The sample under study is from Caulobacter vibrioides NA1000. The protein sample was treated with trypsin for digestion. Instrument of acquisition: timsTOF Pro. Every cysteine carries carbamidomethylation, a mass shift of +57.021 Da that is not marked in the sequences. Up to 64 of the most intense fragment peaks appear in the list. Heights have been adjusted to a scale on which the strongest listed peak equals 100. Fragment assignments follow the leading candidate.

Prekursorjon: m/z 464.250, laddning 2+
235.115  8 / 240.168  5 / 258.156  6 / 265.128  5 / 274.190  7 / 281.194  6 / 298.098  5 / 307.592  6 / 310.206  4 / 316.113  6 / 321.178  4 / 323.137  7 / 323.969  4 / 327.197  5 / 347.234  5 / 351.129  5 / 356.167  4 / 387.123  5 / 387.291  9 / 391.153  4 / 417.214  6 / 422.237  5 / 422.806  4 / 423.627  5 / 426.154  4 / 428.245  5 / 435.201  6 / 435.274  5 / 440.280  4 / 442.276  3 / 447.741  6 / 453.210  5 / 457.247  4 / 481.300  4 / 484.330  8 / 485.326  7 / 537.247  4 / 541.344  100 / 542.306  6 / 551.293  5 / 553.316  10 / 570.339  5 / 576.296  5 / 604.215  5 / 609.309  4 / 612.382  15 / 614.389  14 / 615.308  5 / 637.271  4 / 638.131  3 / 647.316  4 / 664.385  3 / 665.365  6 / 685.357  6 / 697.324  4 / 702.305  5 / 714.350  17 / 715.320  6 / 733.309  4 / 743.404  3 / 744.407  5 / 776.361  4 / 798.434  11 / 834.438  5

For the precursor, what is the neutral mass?
926.485 Da, obtained as 2 × (m/z − 1.00728).

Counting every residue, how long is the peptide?
Number of residues: 9.

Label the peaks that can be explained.
274.190,y2
298.098,b3-H2O
316.113,b3
426.154,b5-H2O
484.330,y4
541.344,y5
612.382,y6
798.434,y8

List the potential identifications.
{"EGEAGPIVR": "99%"}

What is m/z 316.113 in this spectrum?
Peak at m/z 316.113, assigned b3: the first 3 residues (EGE), charge 1+.

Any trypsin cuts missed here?
No site was missed.